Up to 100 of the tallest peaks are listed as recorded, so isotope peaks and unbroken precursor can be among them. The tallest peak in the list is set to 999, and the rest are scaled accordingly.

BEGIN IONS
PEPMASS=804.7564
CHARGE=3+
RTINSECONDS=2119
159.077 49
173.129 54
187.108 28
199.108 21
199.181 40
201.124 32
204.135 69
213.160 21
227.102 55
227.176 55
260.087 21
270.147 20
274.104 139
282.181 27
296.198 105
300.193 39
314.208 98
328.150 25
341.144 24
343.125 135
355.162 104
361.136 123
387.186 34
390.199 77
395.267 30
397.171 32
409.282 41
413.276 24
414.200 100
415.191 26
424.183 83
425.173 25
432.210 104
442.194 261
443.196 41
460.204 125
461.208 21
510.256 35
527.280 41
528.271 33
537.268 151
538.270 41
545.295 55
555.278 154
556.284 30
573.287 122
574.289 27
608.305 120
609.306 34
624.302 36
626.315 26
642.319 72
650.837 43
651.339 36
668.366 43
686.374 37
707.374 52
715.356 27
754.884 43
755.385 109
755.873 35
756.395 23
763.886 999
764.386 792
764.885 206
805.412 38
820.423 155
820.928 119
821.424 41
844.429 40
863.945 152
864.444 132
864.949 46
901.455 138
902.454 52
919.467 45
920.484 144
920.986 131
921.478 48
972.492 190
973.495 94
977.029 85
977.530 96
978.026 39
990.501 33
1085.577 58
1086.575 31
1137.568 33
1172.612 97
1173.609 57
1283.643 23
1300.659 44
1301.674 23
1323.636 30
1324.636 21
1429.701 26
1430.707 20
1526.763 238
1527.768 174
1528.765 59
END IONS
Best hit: TGDSVLISIPEQSIAGHVAFGEGK
Reliability: confident, 99%
Runners-up: nothing close
PTMs: none
Chemical formula: C106H170N28O36
Mass error: +5.8 ppm
Share of listed intensity explained: 88%
Taxon: Methanococcus maripaludis
Residues whose order the peaks leave open: T1-G2, G21-E22, G23-K24
Assigned peaks:
* 159.077 = b2
* 173.129 = int IS-CO
* 187.108 = y2-NH3
* 199.108 = int PE-CO
* 199.181 = int LI-CO
* 201.124 = int IS
* 204.135 = y2
* 213.160 = int VL
* 227.102 = int PE
* 227.176 = int LI
* 260.087 = int GDS
* 274.104 = b3
* 282.181 = int SVL-H2O
* 296.198 = int LIS-H2O
* 300.193 = int SVL
* 314.208 = int LIS
* 343.125 = b4-H2O
* 355.162 = int PEQ
* 361.136 = b4
* 390.199 = y4
* 413.276 = int SVLI
* 432.210 = a5
* 442.194 = b5-H2O
* 443.196 = b5-H2O 13C
* 460.204 = b5
* 461.208 = b5 13C
* 537.268 = y5
* 538.270 = y5 13C
* 545.295 = a6
* 555.278 = b6-H2O
* 556.284 = b6-H2O 13C
* 573.287 = b6
* 574.289 = b6 13C
* 608.305 = y6
* 609.306 = y6 13C
* 626.315 = int PEQSIA
* 642.319 = y13-NH3(2+)
* 650.837 = y13(2+)
* 651.339 = y13(2+) 13C
* 668.366 = b7-H2O
* 686.374 = b7
* 707.374 = y7
* 715.356 = y14(2+)
* 754.884 = y15-H2O(2+)
* 763.886 = y15(2+)
* 764.386 = y15(2+) 13C
* 764.885 = y15(2+) 13C2
* 820.423 = y16(2+)
* 820.928 = y16(2+) 13C
* 821.424 = y16(2+) 13C2
* 844.429 = y8
* 863.945 = y17(2+)
* 864.444 = y17(2+) 13C
* 864.949 = y17(2+) 13C2
* 901.455 = y9
* 902.454 = y9 13C
* 920.484 = y18(2+)
* 920.986 = y18(2+) 13C
* 972.492 = y10
* 973.495 = y10 13C
* 977.029 = y19(2+)
* 977.530 = y19(2+) 13C
* 978.026 = y19(2+) 13C2
* 1085.577 = y11
* 1086.575 = y11 13C
* 1172.612 = y12
* 1173.609 = y12 13C
* 1283.643 = y13-NH3
* 1300.659 = y13
* 1429.701 = y14
* 1430.707 = y14 13C
* 1526.763 = y15
* 1527.768 = y15 13C
* 1528.765 = y15 13C2

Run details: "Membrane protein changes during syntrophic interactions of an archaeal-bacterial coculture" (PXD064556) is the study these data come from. Species in the dataset: Nitratidesulfovibrio vulgaris str. Hildenborough and Methanococcus maripaludis S2. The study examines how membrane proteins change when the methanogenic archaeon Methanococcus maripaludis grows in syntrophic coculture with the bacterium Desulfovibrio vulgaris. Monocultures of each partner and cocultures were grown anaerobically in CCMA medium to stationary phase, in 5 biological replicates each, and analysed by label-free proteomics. Experimental condition: treatment: monoculture; material: whole cells; medium: CCMA medium, anaerobic, 37 °C; time: stationary phase. Enzyme: trypsin. Spectra were acquired by HCD fragmentation; the instrument was Orbitrap Exploris 480.